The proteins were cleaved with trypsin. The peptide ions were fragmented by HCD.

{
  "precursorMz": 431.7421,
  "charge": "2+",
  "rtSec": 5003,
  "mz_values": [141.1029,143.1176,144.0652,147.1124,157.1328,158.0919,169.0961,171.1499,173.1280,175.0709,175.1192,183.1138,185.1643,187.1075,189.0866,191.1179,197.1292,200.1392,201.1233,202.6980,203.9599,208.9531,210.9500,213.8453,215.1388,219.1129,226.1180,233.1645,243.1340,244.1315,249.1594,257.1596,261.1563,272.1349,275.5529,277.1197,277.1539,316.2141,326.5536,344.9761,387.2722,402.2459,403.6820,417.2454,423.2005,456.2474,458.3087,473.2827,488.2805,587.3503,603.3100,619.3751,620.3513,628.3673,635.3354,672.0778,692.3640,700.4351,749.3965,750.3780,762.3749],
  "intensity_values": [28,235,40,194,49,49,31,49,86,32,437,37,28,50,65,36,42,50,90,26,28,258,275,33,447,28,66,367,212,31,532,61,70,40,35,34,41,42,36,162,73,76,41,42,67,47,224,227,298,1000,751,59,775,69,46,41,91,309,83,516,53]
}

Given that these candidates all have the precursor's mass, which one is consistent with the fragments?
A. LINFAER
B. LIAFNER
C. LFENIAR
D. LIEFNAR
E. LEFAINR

Answer: E
b and y ion matches: 3 for A, 2 for B, 4 for C, 2 for D and 6 for E.

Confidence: 98%
Annotated peaks: y5 620.3513; a2 215.1388; y1 175.1192; y4 473.2827; b2 243.1340; y6 749.3965; y3 402.2459; y1-NH3 158.0919; y2-NH3 272.1349
Another precursor seems to contribute: YLEALVR, charge 2, m/z 432.25; its peaks: b2 277.1539; y3 387.2722; y4 458.3087; y5 587.3503; y6 700.4351